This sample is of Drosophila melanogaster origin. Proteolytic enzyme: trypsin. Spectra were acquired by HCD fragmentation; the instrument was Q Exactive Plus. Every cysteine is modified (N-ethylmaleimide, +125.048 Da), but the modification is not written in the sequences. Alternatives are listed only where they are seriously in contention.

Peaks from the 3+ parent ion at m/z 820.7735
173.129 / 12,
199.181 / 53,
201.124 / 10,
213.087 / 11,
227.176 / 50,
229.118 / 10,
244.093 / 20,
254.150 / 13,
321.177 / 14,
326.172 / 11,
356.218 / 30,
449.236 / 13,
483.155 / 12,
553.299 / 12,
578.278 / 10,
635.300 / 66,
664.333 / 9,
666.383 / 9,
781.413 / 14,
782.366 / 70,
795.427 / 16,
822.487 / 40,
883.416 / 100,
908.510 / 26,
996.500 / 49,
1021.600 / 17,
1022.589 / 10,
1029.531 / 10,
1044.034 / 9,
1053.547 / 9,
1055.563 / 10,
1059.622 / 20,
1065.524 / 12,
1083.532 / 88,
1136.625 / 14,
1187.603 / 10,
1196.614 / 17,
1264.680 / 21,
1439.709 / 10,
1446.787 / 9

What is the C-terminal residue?
The residue is lysine (K).

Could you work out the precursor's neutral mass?
2459.299 Da, which is the difference m/z − 1.00728 multiplied by 3.

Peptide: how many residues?
22 residues in total.

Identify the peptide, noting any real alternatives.
  LIEPIDNLLDQLSLTFGEQSSK [99%]

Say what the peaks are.
mz,ion
321.177,y3
449.236,y4
578.278,y5
635.300,y6
782.366,y7
883.416,y8
996.500,y9
1083.532,y10
1196.614,y11
1439.709,y13
227.176,b2
356.218,b3
795.427,b7
908.510,b8
1021.600,b9
1136.625,b10
1264.680,b11
1065.524,y10-H2O
1044.034,y19-H2O(2+)
1446.787,b13-H2O
199.181,a2
173.129,LS-CO internal
201.124,LS internal
229.118,ID internal
244.093,DQ internal
326.172,PID internal
553.299,PIDNL internal
666.383,PIDNLL internal

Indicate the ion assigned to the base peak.
The peak at m/z 883.416 belongs to y8, i.e. the last 8 residues (TFGEQSSK), charge 1+.

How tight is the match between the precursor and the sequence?
Since the calculated m/z is 820.7671, the error works out to +7.8 ppm.